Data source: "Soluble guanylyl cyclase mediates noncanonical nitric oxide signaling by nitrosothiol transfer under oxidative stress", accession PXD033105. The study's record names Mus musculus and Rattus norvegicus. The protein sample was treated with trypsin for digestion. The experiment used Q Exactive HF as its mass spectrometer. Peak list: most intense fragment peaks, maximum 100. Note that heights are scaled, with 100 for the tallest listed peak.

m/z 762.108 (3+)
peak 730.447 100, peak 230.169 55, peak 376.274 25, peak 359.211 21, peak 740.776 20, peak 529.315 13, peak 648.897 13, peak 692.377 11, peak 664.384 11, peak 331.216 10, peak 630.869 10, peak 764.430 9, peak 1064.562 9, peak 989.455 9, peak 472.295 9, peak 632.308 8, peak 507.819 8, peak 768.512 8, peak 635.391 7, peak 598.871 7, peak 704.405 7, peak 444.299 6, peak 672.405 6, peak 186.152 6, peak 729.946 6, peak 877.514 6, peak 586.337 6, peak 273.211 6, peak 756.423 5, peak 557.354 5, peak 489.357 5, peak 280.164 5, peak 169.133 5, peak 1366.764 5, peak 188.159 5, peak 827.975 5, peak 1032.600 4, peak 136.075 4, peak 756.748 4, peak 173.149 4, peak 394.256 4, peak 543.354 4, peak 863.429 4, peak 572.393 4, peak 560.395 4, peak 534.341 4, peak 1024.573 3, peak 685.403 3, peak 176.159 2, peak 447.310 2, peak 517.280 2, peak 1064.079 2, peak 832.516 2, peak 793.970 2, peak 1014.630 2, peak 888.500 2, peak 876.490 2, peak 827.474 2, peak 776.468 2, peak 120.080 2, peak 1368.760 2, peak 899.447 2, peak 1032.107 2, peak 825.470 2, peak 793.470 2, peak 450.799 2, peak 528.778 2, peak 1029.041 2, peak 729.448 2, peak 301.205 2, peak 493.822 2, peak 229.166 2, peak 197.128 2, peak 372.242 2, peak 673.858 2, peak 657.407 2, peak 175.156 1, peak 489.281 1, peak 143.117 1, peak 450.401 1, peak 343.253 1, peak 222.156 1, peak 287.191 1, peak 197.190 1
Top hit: (tmt)-AK(tmt)ELNVM(ox)FIETSAK(tmt)
Confidence: 99%
Mods: a TMT 6/10/11-plex tag on the N-terminus, a TMT 6/10/11-plex tag on K2, oxidation on M7 and a TMT 6/10/11-plex tag on K14 | Formula: C94[13C]12H177N20[15N]3O29S | Monoisotopic mass: 2283.3117 Da | Intensity explained: 33% | Backbone bonds with an ion: 12 of 13 | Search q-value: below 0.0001 | Observed mass: 2283.302 Da | Stretches of unproven order: K2-E3
Identified fragments:
376.274	y1
447.310	y2
534.341	y3
635.391	y4
764.430	y5
877.514	y6
1024.573	y7
301.205	b1
394.256	b3++
450.799	b4++
1014.630	b5
507.819	b5++
557.354	b6++
630.869	b7++
704.405	b8++
825.470	b10++
273.211	a1
740.776	precursor-CH4SO+++
756.423	precursor-NH3+++
120.080	immonium F
230.169	tag ion
Likely interfering peptide: (tmt)-EIGYPVM(ox)IK(tmt) (2+), giving b2 472.295, y2 489.357, b3 529.315, b4 692.377, y5 832.516, b6 888.500